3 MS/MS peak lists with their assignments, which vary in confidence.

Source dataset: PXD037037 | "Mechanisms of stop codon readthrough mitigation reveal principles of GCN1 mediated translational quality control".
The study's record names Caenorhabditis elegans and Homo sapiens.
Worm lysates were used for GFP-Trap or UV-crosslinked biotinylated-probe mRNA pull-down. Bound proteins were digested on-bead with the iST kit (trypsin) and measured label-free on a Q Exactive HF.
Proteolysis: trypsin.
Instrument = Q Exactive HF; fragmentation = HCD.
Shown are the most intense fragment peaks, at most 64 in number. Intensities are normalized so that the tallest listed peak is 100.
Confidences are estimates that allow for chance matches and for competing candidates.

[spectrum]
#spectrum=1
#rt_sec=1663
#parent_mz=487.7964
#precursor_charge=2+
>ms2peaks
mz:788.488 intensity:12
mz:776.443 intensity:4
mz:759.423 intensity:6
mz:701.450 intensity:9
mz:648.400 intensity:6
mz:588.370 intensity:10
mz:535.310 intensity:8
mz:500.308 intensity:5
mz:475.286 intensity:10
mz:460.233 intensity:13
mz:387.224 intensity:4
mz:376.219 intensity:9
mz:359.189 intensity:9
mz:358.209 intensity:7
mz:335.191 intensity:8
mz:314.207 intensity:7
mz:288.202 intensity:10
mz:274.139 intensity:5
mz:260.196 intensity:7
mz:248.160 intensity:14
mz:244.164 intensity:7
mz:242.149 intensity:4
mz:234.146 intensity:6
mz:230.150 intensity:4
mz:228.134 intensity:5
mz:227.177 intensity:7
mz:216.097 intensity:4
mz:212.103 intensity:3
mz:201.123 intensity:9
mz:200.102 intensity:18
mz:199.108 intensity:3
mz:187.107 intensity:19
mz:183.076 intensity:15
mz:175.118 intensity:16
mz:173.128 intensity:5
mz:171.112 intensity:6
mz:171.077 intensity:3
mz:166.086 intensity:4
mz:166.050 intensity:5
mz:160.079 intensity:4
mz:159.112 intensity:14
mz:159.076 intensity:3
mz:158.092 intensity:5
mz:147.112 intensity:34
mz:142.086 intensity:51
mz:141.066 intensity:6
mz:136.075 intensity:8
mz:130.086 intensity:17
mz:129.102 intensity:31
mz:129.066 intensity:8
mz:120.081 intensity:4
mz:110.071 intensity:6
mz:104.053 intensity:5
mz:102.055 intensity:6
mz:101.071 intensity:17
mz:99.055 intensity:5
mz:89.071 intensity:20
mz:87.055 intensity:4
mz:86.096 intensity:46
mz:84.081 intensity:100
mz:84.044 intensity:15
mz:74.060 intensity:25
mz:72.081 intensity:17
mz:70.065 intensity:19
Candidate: K[Carboxymethyl]SLLVQTK (prob. 0.75); else anything else (prob. 0.25)
Explained peaks:
147.11: y1
248.16: y2
376.22: y3
475.29: y4
588.37: y5
701.45: y6
788.49: y7
274.14: b2
387.22: b3
500.31: b4
129.10: y1-H2O
130.09: y1-NH3
230.15: y2-H2O
358.21: y3-H2O
359.19: y3-NH3
159.11: a1
314.21: int(SLL)
72.08: immonium V
74.06: immonium T
84.04: immonium Q-NH3
84.08: immonium K-NH3
86.10: immonium L/I
101.07: immonium Q

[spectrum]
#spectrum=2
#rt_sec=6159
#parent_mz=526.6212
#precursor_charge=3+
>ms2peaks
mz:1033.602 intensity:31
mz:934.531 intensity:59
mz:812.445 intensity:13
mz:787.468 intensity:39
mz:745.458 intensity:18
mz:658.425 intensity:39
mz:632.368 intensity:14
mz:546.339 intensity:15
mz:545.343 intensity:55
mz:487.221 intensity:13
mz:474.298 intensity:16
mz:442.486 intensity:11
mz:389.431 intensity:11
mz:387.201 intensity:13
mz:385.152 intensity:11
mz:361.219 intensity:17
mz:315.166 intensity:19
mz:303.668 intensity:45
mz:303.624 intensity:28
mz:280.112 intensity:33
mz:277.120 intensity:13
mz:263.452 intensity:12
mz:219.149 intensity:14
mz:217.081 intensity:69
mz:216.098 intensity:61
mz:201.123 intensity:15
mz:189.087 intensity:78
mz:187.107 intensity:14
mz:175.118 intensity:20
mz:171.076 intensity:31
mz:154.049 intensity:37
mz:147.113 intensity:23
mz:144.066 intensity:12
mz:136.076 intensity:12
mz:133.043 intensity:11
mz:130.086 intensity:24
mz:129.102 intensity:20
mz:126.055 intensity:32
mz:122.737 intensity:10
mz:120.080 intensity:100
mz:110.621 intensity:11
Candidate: SEISQVFEIALK[Carboxymethyl]R (prob. 0.75); else anything else (prob. 0.25)
Explained peaks:
175.12: y1
361.22: y2
474.30: y3
545.34: y4
658.43: y5
787.47: y6
934.53: y7
1033.60: y8
217.08: b2
189.09: a2
201.12: int(IS)
216.10: int(SQ)
277.12: int(FE)
315.17: int(SQV)
120.08: immonium F

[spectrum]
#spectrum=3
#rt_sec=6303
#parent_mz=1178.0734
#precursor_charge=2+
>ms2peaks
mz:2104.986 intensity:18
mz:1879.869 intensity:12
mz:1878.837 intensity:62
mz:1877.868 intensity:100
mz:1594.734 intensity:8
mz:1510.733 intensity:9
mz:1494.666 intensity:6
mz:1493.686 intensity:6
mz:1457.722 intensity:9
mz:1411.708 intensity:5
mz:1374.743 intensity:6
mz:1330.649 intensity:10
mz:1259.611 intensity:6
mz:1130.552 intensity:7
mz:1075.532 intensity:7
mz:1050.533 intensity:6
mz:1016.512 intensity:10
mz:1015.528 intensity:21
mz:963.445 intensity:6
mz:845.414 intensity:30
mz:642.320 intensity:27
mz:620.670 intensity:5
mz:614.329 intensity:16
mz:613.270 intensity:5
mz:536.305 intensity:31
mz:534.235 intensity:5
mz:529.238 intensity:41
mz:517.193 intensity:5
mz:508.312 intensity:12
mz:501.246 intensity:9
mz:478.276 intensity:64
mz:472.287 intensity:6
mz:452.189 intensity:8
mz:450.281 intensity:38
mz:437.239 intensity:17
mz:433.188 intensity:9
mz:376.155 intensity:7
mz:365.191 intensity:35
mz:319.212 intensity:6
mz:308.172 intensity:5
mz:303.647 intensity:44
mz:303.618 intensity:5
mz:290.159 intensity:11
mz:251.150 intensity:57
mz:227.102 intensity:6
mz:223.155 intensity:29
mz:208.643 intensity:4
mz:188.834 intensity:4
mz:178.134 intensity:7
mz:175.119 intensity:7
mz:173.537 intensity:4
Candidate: unidentified